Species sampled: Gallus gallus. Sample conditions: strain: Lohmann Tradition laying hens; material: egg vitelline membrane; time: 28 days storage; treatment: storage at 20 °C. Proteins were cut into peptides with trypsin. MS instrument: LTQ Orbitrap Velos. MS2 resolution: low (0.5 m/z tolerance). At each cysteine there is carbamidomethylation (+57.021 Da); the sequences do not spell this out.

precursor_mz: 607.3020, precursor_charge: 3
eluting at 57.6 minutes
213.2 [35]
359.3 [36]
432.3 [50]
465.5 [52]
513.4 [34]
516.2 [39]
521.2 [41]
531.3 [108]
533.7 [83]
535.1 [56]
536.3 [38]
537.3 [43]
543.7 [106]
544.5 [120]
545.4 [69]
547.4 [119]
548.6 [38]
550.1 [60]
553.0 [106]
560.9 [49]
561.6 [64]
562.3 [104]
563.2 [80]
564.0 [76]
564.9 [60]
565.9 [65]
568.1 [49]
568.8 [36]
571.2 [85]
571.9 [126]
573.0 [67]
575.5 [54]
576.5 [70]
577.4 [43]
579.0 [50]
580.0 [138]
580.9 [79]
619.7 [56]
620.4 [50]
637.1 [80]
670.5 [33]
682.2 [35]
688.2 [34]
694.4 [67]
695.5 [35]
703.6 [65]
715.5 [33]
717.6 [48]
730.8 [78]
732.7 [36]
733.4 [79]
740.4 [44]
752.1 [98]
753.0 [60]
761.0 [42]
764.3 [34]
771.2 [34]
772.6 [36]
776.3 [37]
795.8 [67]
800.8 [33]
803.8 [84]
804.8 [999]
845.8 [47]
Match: KIVSDGNGMNAW[+15.9949]VAWR [45%]; or KIVSDGNGM[+15.9949]NAWVAWR [5%]
The peaks do not settle the modification site.
Ion assignments (top candidate):
531.3 y4
804.8 y6
543.7 b5
544.5 b11^2